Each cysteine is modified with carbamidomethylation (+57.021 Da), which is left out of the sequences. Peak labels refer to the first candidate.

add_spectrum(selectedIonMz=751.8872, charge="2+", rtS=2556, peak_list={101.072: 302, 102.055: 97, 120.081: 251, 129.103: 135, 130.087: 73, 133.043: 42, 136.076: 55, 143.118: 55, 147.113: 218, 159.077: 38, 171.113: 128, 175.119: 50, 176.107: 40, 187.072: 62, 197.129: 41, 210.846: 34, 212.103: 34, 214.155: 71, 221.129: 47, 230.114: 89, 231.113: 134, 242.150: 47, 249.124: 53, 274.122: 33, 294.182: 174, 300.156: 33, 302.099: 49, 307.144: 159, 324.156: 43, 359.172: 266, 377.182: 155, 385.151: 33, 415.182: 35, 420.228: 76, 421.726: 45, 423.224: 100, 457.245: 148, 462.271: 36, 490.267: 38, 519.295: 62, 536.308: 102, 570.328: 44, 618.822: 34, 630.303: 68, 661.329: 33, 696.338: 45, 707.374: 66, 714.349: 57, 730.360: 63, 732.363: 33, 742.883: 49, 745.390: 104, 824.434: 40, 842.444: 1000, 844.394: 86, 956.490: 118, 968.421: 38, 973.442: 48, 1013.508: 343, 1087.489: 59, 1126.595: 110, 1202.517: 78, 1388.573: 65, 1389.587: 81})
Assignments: 147.113 y1 | 307.144 y2 | 420.228 y3 | 519.295 y4 | 745.390 y6 | 842.444 y7 | 421.726 y7++ | 956.490 y8 | 1013.508 y9 | 1126.595 y10 | 249.124 b2 | 377.182 b3 | 490.267 b4 | 661.329 b6 | 129.103 y1-H2O | 130.087 y1-NH3 | 824.434 y7-H2O | 618.822 y11-H2O++ | 231.113 b2-H2O | 359.172 b3-H2O | 221.129 a2 | 462.271 a4 | 742.883 precursor-H2O++ | 143.118 internal-IG-CO | 171.113 internal-IG | 212.103 internal-NP | 214.155 internal-QI-CO | 230.114 internal-TQ | 242.150 internal-QI | 274.122 internal-IC | 324.156 internal-PPE | 423.224 internal-PPEV | 536.308 internal-PPEVI | 696.338 internal-PPEVIC | 101.072 Imm-Q | 102.055 Imm-E | 120.081 Imm-F | 133.043 Imm-C(cam)
Call: FTQIGNPPEVICK
Certainty: 99%
Precursor mass error: -0.0 ppm | Explained intensity: 75% | Backbone bonds with an ion: 10 of 12 | Peptide ends: one end was not made by the enzyme | Order not fixed by the main ion series: F1-T2, P8-E9

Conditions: The sample was prepared from Actinia fragacea. Experimental condition: extract: SDT buffer protein extract, trypsin digest. The digestion used trypsin. Instrument: Q Exactive HF (fragmentation by HCD).